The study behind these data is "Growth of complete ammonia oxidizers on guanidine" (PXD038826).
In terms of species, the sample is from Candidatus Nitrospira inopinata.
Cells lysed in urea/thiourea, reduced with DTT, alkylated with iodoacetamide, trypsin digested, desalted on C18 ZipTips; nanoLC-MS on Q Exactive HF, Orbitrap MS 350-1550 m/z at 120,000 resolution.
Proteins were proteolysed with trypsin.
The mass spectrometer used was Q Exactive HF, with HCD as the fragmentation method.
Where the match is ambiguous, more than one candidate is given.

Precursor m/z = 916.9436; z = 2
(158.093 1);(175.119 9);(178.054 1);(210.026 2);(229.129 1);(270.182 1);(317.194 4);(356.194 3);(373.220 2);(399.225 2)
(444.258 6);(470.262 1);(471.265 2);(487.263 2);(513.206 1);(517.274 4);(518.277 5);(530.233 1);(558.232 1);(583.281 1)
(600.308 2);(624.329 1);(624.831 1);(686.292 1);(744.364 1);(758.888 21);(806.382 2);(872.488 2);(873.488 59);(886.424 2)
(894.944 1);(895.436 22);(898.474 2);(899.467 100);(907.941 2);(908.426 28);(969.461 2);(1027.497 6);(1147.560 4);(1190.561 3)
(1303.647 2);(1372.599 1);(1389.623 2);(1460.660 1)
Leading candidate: [Carbamyl]-GTDGRIYPWGNEAPTR, probability 85%
Chemical formula: C79H117N25O26; Mass error: +6.8 ppm; Protein: Sulfatase-modifying factor enzyme-like domain-containing protein (NITINOP_0602, A0A0S4KQG7); Organism: Candidatus Nitrospira; Order not shown by the fragments: G1-D3, G4-R5, P8-W9, G10-E12, P14-T15
Fragment ions: 158.093 is y1-NH3, 175.119 is y1, 356.194 is y3-NH3, 373.220 is y3, 444.258 is y4, 513.206 is b5-NH3, 530.233 is b5, 744.364 is y7, 758.888 is y13++, 806.382 is b7, 907.941 is precursor-H2O++, 908.426 is precursor-NH3++, 1027.497 is y9, 1190.561 is y10, 1303.647 is y11, 1372.599 is b12-NH3, 1389.623 is b12, 1460.660 is b13